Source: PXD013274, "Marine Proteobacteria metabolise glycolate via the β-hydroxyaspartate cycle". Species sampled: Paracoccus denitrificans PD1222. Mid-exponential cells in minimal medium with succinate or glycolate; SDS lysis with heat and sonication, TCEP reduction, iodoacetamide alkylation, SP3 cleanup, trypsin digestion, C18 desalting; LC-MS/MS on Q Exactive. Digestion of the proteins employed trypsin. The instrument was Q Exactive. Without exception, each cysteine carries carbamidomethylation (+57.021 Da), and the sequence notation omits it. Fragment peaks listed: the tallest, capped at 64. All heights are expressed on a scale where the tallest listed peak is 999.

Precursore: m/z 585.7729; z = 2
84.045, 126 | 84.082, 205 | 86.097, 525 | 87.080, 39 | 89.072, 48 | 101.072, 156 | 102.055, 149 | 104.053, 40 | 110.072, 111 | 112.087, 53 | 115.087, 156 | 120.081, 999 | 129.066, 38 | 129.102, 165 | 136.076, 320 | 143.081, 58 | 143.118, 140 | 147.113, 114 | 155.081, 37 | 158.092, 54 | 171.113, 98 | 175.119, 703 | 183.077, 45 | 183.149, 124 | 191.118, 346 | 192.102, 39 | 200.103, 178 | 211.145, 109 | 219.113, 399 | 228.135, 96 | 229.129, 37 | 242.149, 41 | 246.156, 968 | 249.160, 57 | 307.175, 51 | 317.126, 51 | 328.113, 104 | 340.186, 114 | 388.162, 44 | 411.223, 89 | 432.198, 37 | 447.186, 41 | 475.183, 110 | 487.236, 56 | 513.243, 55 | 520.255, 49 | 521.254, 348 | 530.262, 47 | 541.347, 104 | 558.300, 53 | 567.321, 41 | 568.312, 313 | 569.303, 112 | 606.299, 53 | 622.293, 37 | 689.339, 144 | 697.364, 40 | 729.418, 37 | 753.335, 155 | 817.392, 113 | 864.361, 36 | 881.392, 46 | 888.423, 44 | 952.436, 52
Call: FAAQM[Oxidation]TQMAR (confidence 0.70); or FAAQMTQM[Oxidation]AR (confidence 0.30)
The doubt is over which residue is modified.
Organism: Paracoccus denitrificans; Observed mass: 1169.531 Da
Peak labels (best match): 175.119 (y1); 246.156 (y2); 606.299 (y5); 753.335 (y6); 881.392 (y7); 952.436 (y8); 219.113 (b2); 158.092 (y1-NH3); 229.129 (y2-NH3); 689.339 (y6-CH4SO); 432.198 (y7-H2O(2+)); 191.118 (a2); 115.087 (internal AA-CO); 143.081 (internal AA); 200.103 (internal AQ); 84.045 (imm Q-NH3); 101.072 (imm Q); 104.053 (imm M); 112.087 (imm R-NH3); 120.081 (imm F)